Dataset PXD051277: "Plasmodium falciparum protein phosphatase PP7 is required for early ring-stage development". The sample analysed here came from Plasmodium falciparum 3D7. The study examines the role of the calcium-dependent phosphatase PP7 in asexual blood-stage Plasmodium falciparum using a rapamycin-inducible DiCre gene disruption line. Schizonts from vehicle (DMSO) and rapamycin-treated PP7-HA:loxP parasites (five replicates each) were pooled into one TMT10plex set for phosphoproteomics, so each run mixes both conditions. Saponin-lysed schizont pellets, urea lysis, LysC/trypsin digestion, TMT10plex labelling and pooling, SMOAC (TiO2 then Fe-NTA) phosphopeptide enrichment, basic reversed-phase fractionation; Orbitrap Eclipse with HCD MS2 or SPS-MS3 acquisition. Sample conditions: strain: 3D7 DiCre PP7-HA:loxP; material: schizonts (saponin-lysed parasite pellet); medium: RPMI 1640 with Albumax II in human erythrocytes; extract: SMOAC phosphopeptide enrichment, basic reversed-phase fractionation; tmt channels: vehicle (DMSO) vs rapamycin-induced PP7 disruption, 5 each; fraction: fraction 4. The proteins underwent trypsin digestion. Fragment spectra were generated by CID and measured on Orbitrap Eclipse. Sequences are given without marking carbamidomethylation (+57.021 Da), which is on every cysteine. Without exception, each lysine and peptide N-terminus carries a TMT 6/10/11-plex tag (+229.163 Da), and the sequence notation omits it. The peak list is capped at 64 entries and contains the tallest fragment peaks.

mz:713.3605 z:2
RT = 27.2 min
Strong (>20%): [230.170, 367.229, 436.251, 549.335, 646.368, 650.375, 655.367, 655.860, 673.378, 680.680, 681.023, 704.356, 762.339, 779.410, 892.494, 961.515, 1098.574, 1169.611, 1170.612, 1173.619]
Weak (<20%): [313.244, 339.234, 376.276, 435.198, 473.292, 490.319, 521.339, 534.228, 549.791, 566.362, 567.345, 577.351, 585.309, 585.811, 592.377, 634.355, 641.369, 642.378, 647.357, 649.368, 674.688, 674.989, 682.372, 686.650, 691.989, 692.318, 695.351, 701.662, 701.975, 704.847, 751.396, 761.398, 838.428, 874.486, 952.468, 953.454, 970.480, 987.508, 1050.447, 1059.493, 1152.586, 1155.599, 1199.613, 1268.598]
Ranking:
#1 HS(ph)LDSSNK, probability 75%
#2 HSLDS(ph)SNK, probability 25%
Positional isomers that this scan does not fully resolve.
Source protein: Zinc finger protein, putative (PF3D7_1317400, A0A5K1K928)
Peak identities (first sequence): 230.17: whole tag, 339.23: a1, 367.23: b1, 376.28: y1, 436.25: b2-H3PO4, 473.29: y2-NH3, 490.32: y2, 534.23: b2, 549.34: b3-H3PO4, 577.35: y3, 646.37: y4-H2O, 647.36: y4-NH3, 704.36: prec-H2O 2+, 704.85: prec-NH3 2+, 751.40: b5-H3PO4, 761.40: y5-H2O, 762.34: b4, 779.41: y5, 838.43: b6-H3PO4, 874.49: y6-H2O, 892.49: y6, 952.47: b7-H3PO4, 961.52: y7-H3PO4, 1050.45: b7, 1059.49: y7